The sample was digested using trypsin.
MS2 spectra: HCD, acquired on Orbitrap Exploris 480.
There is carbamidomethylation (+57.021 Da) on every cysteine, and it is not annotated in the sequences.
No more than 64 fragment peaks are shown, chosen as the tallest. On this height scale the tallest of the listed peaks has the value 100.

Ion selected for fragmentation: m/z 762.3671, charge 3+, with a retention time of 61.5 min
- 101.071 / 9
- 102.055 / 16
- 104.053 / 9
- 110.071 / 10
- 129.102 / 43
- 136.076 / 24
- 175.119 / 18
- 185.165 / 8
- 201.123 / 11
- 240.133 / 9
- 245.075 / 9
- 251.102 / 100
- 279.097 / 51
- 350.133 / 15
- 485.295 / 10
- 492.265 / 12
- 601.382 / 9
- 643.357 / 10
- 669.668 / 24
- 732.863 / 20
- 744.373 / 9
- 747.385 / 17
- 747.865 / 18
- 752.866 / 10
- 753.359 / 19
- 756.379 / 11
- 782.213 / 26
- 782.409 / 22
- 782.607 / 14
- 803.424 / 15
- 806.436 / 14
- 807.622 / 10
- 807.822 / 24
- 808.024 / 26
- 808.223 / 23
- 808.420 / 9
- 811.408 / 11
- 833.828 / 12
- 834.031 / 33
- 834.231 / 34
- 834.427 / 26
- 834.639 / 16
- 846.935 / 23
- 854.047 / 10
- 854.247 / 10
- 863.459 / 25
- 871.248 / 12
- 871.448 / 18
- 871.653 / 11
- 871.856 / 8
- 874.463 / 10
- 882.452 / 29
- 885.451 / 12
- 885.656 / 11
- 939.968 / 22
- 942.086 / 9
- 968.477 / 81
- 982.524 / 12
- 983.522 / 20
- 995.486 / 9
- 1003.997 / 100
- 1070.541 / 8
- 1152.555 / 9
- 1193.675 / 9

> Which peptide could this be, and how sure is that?
DYAGDAAQNVKDYASDAVQKR
Confidence: 0.99
Runners-up: n/a

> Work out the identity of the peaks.
101.071 imm. Q | 136.076 imm. Y | 175.119 y(1) | 251.102 a(2) | 279.097 b(2) | 350.133 b(3) | 601.382 y(5) | 669.668 y(19)^3+ | 747.385 y(13)^2+ | 803.424 y(7) | 811.408 y(14)^2+ | 846.935 y(15)^2+ | 874.463 y(8) | 882.452 y(16)^2+ | 939.968 y(17)^2+ | 968.477 y(18)^2+ | 995.486 y(19)-NH3^2+ | 1003.997 y(19)^2+ | 1152.555 y(10)